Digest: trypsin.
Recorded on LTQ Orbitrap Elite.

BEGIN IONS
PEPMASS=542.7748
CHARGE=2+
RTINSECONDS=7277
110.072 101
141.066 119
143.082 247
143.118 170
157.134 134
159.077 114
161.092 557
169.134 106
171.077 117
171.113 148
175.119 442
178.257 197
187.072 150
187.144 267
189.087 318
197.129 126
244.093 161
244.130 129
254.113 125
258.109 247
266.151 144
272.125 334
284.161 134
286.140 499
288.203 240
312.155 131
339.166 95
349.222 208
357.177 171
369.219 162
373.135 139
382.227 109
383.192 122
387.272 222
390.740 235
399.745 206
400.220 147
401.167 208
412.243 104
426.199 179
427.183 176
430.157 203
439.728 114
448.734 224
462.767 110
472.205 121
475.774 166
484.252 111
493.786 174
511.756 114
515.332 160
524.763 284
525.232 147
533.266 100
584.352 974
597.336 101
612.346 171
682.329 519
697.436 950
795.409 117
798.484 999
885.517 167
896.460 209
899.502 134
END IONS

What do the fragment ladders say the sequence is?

At charge 2+, a precursor m/z of 542.7748 gives a neutral mass of 1083.535 Da.

y ions read from the C-terminal end; the starting point is water plus a proton (19.018):
y1 175.119: +156.101 = R
y2 288.203: +113.084 = L/I
y3 387.272: +99.069 = V
y4 515.332: +128.060 = Q
y5 682.329: +166.997 = S(+79.97)
y6 795.409: +113.080 = L/I
y7 896.460: +101.051 = T
Delta (MH+ - last y): 188.08 = a gap consistent with S + T

From these steps alone: (188.08 Da)TLS[Phospho]QVLR. Mass does not tell L from I, so L stands for either.

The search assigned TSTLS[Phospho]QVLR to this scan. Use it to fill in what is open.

188.08 = TS (calculated 188.080)
Peptide mass: 1083.533 Da (calculated).

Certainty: 0.99
Marked peaks: 161.092: a2, 171.077: b2-H2O, 175.119: y1, 189.087: b2, 272.125: b3-H2O, 288.203: y2, 349.222: y6-H3PO4 2+, 387.272: y3, 399.745: y7-H3PO4 2+, 439.728: y7-H2O 2+, 448.734: y7 2+, 493.786: prec-H3PO4 2+, 515.332: y4, 584.352: y5-H3PO4, 682.329: y5, 697.436: y6-H3PO4, 795.409: y6, 798.484: y7-H3PO4, 885.517: y8-H3PO4, 896.460: y7